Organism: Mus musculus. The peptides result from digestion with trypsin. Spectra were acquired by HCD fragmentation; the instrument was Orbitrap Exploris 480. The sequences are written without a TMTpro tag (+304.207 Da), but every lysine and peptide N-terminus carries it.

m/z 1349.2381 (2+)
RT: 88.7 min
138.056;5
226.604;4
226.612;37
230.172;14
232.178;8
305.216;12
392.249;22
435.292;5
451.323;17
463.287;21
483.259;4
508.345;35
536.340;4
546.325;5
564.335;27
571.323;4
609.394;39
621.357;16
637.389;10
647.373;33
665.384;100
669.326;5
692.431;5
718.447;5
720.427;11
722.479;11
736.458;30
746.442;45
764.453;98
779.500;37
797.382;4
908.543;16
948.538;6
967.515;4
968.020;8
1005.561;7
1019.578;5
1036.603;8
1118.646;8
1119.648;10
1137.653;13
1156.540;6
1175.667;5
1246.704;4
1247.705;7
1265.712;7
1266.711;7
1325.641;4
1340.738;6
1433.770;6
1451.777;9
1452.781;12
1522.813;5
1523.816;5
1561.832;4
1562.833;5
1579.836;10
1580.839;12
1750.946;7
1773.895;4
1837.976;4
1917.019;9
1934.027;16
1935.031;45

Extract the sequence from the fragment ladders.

At charge 2+, a precursor m/z of 1349.2381 gives a neutral mass of 2696.462 Da.

From a start of water plus a proton (19.018), the y ions read from the C-terminal end:
y1 451.323: +432.305 = K(+304.21)
y2 508.345: +57.022 = G
y3 609.394: +101.049 = T
y4 722.479: +113.085 = L/I
y5 779.500: +57.021 = G
y6 908.543: +129.043 = E
y7 1036.603: +128.060 = Q
y8 1137.653: +101.050 = T
y9 1265.712: +128.059 = Q
y(n) 1451.777: +186.065 = tentatively W, or A + D, or E + G, order unknown
y(n) 1522.813: +71.036 = A
y(n) 1579.836: +57.023 = G
y(n) 1934.027: +354.191 = a stretch that the mass alone does not identify
MH+ exceeds the last y ion by 763.44, corresponding to a stretch that the mass alone does not identify

For the b series, read from the N-terminus and start from a proton (1.007):
b1 392.249: +391.242 = S with the terminal +304.21
b2 463.287: +71.038 = A
b3 564.335: +101.048 = T
b4 665.384: +101.049 = T
b5 764.453: +99.069 = V
b7 948.538: +184.085 = tentatively P + S, order unknown
b8 1005.561: +57.023 = G
b9 1118.646: +113.085 = L/I
b10 1175.667: +57.021 = G
b11 1246.704: +71.037 = A

Sequence with mass gaps: SATTV[184.085]GLGA[186.065]QTQEGLTGK. Each L may be isoleucine.

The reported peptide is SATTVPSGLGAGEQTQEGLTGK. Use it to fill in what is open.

184.085: PS, 184.085 by calculation
186.065: GE, 186.064 by calculation
The peptide's calculated mass is 2696.448 Da.

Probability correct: 99%
Fragment assignments: b(4)+ 665.384 | b(5)+ 764.453 | b(5)-H2O+ 746.442 | y(3)+ 609.394 | y(5)+ 779.500 | y(2)+ 508.345 | b(4)-H2O+ 647.373 | a(5)+ 736.458 | b(3)+ 564.335 | b(1)+ 392.249 | b(2)+ 463.287 | y(1)+ 451.323 | y(17)+ 1934.027 | y(6)+ 908.543 | y(8)+ 1137.653 | y(13)+ 13C 1580.839 | cleaved tag 305.216 | y(11)+ 13C 1452.781 | y(4)+ 722.479 | y(13)+ 1579.836 | a(4)+ 637.389 | y(8)-H2O+ 1119.648 | y(11)+ 1451.777 | y(7)+ 1036.603 | b(9)+ 1118.646 | y(17)++ 13C 968.020 | y(9)+ 13C 1266.711 | y(9)-H2O+ 1247.705 | y(9)+ 1265.712 | b(8)+ 1005.561 | y(11)-H2O+ 1433.770 | parent-NH3++ 1340.738 | b(7)+ 948.538 | y(12)+ 13C 1523.816 | a(2)+ 435.292 | y(7)-NH3+ 1019.578 | b(3)-H2O+ 546.325 | b(10)+ 1175.667 | y(13)-H2O+ 13C 1562.833 | y(12)+ 1522.813 | internal PSGLGA 483.259 | y(13)-H2O+ 1561.832 | a(3)+ 536.340 | b(11)+ 1246.704 | y(17)++ 967.515